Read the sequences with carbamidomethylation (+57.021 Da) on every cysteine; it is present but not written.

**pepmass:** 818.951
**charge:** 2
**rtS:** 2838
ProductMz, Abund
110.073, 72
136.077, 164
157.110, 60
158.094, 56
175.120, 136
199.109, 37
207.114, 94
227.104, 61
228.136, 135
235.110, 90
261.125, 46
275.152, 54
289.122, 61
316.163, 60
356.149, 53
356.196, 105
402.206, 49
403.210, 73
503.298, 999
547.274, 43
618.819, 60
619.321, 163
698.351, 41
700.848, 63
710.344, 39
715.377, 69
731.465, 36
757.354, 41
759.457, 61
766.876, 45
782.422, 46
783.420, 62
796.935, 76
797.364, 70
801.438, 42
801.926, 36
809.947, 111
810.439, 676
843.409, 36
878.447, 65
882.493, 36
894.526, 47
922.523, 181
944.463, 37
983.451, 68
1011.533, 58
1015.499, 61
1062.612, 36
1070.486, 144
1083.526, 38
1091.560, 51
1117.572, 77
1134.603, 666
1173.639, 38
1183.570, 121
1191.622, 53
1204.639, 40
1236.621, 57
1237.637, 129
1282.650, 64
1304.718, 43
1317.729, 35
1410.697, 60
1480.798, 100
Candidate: RYLLNVYPDGLTGR
Match confidence: 0.99
Mods: none | Molecular formula: C74H117N21O21 | Theoretical neutral mass: 1635.8733 Da | Explained intensity: 61% | Bond coverage: 10 of 13 | Species: Homo sapiens | Order not shown by the fragments: N5-V6, P8-D9, T12-G13
Fragment ions: [(136.077, "imm Y"), (157.110, "y1-H2O"), (158.094, "y1-NH3"), (175.120, "y1"), (228.136, "int LN"), (261.125, "int YP"), (316.163, "y3-NH3"), (503.298, "y5"), (698.351, "y7-NH3"), (715.377, "y7"), (731.465, "a6"), (759.457, "b6"), (809.947, "parent-H2O++"), (810.439, "parent-NH3++"), (878.447, "y8"), (894.526, "a7"), (922.523, "b7"), (1091.560, "y10"), (1117.572, "b9-NH3"), (1134.603, "b9"), (1191.622, "b10"), (1204.639, "y11"), (1304.718, "b11"), (1317.729, "y12"), (1480.798, "y13")]

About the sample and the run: Sample: Homo sapiens. The fragmentation method was HCD.